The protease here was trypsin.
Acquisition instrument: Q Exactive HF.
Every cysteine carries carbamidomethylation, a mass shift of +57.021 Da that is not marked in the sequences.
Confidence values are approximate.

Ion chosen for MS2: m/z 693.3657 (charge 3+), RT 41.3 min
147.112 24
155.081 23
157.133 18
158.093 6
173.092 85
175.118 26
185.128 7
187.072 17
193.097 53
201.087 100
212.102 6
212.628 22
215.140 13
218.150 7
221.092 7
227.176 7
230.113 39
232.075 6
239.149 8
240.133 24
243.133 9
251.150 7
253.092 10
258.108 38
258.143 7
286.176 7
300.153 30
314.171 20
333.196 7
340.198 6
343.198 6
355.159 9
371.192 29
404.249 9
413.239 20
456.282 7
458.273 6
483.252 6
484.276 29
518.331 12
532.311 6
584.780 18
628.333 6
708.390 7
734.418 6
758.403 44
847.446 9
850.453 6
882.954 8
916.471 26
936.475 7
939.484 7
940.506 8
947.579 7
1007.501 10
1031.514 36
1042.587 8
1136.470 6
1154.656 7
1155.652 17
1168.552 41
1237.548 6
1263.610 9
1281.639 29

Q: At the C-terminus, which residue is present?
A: Lysine (K).

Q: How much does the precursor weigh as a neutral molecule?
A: 2077.075 Da [(m/z − 1.00728) × 3].

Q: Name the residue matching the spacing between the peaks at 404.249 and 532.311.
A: Between the peaks lies a gap of 128.062, matching glutamine (Q), for which the residue mass is 128.059.

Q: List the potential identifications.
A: AEIAGELILHN[Deamidated]GTPEQKEK
Estimated confidence: 99%

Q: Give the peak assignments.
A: 147.112 y1; 157.133 int(IA-CO); 173.092 a2; 185.128 int(IA); 187.072 int(GE); 201.087 b2; 215.140 int(EI-CO); 227.176 int(LI); 230.113 int(EQ-CO); 243.133 int(EI); 251.150 int(LH); 253.092 int(HN[Deamidated]); 258.108 int(EQ); 258.143 y2-H2O; 286.176 a3; 300.153 int(GEL); 314.171 b3; 355.159 int(PEQ); 371.192 y6-NH3²⁺; 404.249 y3; 413.239 int(GELI); 483.252 int(PEQK); 532.311 y4; 584.780 y10²⁺; 758.403 y6; 847.446 y15²⁺; 882.954 y16²⁺; 916.471 y8; 939.484 y17²⁺; 1031.514 y9; 1168.552 y10; 1263.610 y11-H2O; 1281.639 y11

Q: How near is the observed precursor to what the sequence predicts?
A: Referenced to the computed m/z of 693.3637, the error is +2.9 ppm.

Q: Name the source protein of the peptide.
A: Acyl-CoA dehydrogenase domain-containing protein (HYPDE_23628, N0B796, Hyphomicrobium denitrificans), residues 258 to 276.

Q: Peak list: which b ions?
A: b2 and b3.

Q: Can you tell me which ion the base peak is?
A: m/z 201.087 is labelled b2, which refers to the first 2 residues (AE), charge 1+.